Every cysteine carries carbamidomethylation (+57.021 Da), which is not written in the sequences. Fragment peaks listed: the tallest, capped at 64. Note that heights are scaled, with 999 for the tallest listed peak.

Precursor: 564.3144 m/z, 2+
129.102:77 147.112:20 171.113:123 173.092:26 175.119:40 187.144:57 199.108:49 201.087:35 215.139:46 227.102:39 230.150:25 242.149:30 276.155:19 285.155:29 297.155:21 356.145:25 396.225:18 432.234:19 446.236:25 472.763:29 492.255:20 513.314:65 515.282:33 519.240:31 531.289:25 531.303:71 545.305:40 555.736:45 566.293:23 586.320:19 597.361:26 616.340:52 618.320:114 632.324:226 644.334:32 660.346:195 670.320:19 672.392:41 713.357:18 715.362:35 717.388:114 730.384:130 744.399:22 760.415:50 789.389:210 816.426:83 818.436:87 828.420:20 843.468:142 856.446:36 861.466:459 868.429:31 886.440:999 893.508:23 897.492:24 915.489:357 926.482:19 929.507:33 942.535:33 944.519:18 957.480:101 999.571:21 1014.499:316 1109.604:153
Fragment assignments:
* 175.119 = y1
* 285.155 = b3
* 446.236 = y4
* 545.305 = y5
* 566.293 = b6-NH3
* 616.340 = y6
* 713.357 = y7-NH3
* 730.384 = y7
* 843.468 = y8
* 942.535 = y9
Putative peptide: QGVINAVEAAR
Assignment confidence: 0.90
Also possible: -
Calculated mass: 1126.6095 Da
Precursor error: +4.2 ppm
Bond coverage: 7 of 10
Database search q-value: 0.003
Precursor neutral mass: 1126.614 Da
Order not shown by the fragments: Q1-G2, E8-A10

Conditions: This sample is of Schaalia odontolytica origin. Conditions of this sample: material: cell wall; medium: brain heart infusion (BHI) broth; time: 24 h growth; extract: mutanolysin-released cell wall proteins. Protein digestion was performed with trypsin. Recorded on Orbitrap Fusion.